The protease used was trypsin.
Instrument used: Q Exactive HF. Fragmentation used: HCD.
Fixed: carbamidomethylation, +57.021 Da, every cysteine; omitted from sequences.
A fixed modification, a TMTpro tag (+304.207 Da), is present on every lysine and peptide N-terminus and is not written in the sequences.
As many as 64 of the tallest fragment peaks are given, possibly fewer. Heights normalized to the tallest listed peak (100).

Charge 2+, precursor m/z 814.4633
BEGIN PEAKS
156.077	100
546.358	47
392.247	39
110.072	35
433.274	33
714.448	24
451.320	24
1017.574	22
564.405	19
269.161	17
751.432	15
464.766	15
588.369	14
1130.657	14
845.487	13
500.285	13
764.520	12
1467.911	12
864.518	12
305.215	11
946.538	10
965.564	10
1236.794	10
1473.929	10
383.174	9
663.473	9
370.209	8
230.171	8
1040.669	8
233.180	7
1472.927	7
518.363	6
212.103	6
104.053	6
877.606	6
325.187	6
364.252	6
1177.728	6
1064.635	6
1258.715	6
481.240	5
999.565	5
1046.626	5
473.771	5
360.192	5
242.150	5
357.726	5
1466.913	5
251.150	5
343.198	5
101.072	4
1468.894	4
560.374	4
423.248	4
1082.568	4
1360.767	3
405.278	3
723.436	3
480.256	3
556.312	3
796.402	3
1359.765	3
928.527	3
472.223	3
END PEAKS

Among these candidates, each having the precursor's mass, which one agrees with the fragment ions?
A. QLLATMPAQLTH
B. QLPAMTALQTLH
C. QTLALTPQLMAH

Choose B, QLPAMTALQTLH. Match counts for b and y ions: 7 for A, 13 for B and 2 for C.

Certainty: very high, 99%
What each peak is: y1 +H = 156.077, y2 +L = 269.161, y3 +T = 370.209, y10 = 1082.568, b1 +Q = 433.274, b2 +L = 546.358, b4 +PA = 714.448, b5 +M = 845.487, b6 +T = 946.538, b7 +A = 1017.574, b8 +L = 1130.657, b9 +Q = 1258.715, b10 +T = 1359.765, y2-H2O = 251.150, y4-H2O = 480.256, y4-NH3 = 481.240, b6-H2O = 928.527, b7-H2O = 999.565, a1 = 405.278, a2 = 518.363, internal-LQ = 242.150, internal-LQT-H2O = 325.187, internal-LQT = 343.198, internal-PAMTA = 472.223, immonium Q = 101.072, immonium M = 104.053, immonium H = 110.072, whole tag = 305.215, b10 M+1 = 1360.767